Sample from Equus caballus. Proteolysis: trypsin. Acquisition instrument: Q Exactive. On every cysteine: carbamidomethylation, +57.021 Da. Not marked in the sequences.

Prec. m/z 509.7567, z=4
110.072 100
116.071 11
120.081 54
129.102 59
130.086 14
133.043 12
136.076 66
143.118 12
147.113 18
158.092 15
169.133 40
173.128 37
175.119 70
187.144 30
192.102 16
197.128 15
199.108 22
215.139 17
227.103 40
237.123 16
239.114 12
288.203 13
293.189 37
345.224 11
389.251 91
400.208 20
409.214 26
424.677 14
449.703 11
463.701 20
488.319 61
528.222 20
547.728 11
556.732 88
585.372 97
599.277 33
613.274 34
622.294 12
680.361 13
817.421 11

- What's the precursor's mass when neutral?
  Taking the proton mass 1.00728 off the m/z and then multiplying by 4 gives 2034.998 Da.

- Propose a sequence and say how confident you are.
  YTCHVQHEGLPEPVTLR (confidence 99%)

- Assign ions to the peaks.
  y1 (175.12), y2 (288.20), y3 (389.25), y4 (488.32), y5 (585.37), y5²⁺ (293.19), b7²⁺ (463.70), b8²⁺ (528.22), b9²⁺ (556.73), b10²⁺ (613.27), y1-NH3 (158.09), b9-H2O²⁺ (547.73), a2 (237.12), int(PV-CO) (169.13), int(TL-CO) (187.14), int(PV) (197.13), int(PE-CO) (199.11), int(TL) (215.14), int(PE) (227.10), imm H (110.07), imm C(cam) (133.04), imm Y (136.08)

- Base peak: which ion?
  m/z 110.072 is imm H: the immonium ion of histidine.